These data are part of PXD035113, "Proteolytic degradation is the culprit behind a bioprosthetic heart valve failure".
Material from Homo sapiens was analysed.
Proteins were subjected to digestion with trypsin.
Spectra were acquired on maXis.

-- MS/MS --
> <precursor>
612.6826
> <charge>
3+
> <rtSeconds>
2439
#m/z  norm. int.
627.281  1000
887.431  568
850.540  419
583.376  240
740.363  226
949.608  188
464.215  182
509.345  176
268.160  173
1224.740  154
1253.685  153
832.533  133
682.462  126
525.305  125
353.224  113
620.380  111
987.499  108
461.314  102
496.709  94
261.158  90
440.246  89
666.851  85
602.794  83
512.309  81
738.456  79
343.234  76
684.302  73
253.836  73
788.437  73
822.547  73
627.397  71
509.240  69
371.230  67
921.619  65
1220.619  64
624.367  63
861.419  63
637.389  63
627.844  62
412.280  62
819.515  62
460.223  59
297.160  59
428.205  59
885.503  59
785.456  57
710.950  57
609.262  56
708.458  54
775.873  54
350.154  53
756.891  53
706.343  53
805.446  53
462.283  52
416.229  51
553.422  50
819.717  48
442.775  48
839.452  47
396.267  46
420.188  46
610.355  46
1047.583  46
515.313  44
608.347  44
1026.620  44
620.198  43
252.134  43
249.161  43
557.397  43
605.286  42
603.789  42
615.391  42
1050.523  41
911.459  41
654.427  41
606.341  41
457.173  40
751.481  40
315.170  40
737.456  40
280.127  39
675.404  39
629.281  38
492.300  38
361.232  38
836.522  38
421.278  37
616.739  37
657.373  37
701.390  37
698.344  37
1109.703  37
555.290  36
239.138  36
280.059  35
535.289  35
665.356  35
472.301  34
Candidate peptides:
#1 VLEKLPGLVFLYME[Carbamidomethyl]K (confidence 45%)
#2 VLEKLPGLVFLYM[Carbamidomethyl]EK (confidence 25%)
#3 VLEKLPGLVFLYMEK[Carbamidomethyl] (confidence 5%)
#4 other (confidence 25%)
These differ only in where the modification sits.
Neutral mass: 1835.026 Da
Assignments (best match):
315.170  y(2)-H2O
371.230  internal LEK
464.215  y(3)
583.376  b(5)
609.262  y(4)-H2O
627.281  y(4)
737.456  b(7)
740.363  y(5)
822.547  a(8)
832.533  b(8)-H2O
850.540  b(8)
887.431  y(6)
949.608  b(9)